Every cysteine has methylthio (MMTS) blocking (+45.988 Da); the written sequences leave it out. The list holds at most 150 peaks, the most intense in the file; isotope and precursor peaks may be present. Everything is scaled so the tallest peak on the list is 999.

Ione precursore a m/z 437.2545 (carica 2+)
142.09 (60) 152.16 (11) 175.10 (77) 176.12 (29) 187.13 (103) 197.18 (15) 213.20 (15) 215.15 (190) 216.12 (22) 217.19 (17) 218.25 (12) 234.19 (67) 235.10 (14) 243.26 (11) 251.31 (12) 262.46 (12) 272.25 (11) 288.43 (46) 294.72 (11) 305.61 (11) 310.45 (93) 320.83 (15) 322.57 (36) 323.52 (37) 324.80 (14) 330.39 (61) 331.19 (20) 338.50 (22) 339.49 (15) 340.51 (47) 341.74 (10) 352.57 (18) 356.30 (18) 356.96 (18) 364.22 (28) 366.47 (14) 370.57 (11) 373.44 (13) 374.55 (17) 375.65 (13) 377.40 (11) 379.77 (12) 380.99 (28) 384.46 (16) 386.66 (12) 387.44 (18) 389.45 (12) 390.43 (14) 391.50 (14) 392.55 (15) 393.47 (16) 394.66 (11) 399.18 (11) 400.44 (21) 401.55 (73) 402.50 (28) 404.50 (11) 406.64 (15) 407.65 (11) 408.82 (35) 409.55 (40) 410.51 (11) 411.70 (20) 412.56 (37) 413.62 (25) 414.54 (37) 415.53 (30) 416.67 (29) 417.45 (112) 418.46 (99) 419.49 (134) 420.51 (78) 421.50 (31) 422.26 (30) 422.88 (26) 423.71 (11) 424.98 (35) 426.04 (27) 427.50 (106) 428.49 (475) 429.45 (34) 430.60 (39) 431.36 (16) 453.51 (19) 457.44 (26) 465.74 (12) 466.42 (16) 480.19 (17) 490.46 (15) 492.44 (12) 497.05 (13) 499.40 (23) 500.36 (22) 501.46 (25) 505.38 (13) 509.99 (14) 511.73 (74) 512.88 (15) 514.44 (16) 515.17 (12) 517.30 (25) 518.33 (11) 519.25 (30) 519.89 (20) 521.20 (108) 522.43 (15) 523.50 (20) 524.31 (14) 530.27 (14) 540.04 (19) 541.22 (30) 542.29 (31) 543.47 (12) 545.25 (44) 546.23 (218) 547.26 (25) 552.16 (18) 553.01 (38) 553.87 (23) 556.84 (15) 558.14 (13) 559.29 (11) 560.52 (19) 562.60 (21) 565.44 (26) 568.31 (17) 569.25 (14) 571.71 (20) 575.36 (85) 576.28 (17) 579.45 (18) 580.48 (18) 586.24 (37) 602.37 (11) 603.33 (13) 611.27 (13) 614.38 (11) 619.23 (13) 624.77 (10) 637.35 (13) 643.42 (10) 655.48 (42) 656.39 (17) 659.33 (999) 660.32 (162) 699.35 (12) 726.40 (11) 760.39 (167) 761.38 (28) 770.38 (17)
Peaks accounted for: y1 = 175.10 | a2 = 187.13 | b2 = 215.15 | parent-18(2+) = 428.49 | y4 = 546.23 | y4 M+1 = 547.26 | b5 = 586.24 | y5 = 659.33 | y5 M+1 = 660.32 | y6 = 760.39 | y6 M+1 = 761.38
First choice: ITLEELR (almost certain, 99%)
Theoretical neutral mass: 872.4967 Da
Mass error: -2.6 ppm
Matched intensity: 41%
Bond coverage: 5 of 6
From protein: S-adenosylmethionine synthase (BEMITA_LOCUS1264, A0A9P0C4E1)
Location: 229-235
Taxon: Bemisia tabaci
Order not fixed by the main ion series: none

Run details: Sample source (organism): Bemisia tabaci. Sample conditions: material: whole adult insects; medium: cotton seedlings. Cleaved with trypsin. The peptides were measured on LTQ Orbitrap Velos. Fragment m/z values are accurate only to about 0.5.